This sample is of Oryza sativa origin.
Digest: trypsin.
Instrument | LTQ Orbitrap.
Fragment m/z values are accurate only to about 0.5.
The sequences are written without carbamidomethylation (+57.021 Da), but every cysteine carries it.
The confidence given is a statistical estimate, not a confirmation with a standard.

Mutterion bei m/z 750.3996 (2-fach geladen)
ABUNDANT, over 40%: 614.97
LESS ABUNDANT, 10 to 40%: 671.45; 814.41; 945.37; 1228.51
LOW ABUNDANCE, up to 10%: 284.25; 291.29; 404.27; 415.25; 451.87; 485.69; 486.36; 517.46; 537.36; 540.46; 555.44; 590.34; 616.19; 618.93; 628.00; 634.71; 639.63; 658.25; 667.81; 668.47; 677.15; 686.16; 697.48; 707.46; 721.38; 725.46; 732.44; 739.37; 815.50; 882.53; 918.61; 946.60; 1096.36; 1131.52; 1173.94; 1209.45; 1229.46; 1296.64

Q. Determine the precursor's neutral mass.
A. 1498.785 Da, from (m/z − 1.00728) × 2.

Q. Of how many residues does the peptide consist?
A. Length: 14 residues.

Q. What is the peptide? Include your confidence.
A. GTLPWMAPELLSGK (confidence 0.99)

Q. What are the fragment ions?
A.
614.97 y11 2+
671.45 y12 2+
814.41 y8
945.37 y9
1228.51 y11
686.16 b6
668.47 b6-H2O
739.37 b7-H2O
517.46 y5
291.29 y3
725.46 y7-H2O
1229.46 y11 M+1
1209.45 b11
1296.64 b12
1131.52 y10
815.50 y8 M+1

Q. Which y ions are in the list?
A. y3, y5, y8, y9, y10, y11 and y12.